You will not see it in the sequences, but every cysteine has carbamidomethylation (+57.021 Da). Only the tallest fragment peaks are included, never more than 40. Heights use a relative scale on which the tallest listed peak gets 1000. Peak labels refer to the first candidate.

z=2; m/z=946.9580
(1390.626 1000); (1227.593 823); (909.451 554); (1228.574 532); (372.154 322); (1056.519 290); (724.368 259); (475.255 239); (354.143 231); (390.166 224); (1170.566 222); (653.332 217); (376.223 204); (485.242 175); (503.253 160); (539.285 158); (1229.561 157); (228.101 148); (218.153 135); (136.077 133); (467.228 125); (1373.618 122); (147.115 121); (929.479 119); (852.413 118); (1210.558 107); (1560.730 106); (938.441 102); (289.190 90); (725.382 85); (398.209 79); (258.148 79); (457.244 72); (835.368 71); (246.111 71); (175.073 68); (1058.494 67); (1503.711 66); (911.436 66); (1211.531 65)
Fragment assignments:
mz,ion
147.12,y1+ +K
218.15,y2+ +A
289.19,y3+ +A
376.22,y4+ +S
539.29,y5+ +Y
653.33,y6+ +N
724.37,y7+ +A
909.45,y9+ +GQ
1056.52,y10+ +F
1170.57,y11+ +N
1227.59,y12+ +G
175.07,b2+ +SS
246.11,b3+ +A
390.17,b5+ +SG
503.25,b6+ +I
1210.56,y12-NH3+
1373.62,y13-NH3+
228.10,b3-H2O+
372.15,b5-H2O+
485.24,b6-H2O+
475.26,a6+
938.44,parent-NH3++
258.15,SGI internal
136.08,imm Y
Suggested sequence: SSASGIYGNFGQANYSAAK
Est. probability: 0.99
Modifications: none
Formula: C82H121N23O29
Error: +16.6 ppm
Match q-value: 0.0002
Peptide ends: one end was not made by the enzyme
Residues the ladder does not order: S4-G5, G11-Q12

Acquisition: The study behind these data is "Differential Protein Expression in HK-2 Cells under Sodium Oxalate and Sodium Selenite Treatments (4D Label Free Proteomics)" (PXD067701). Sample species: Homo sapiens. The sample: strain: HK-2; material: cells. For digestion, trypsin was used. MS2 spectra: HCD, acquired on Q Exactive.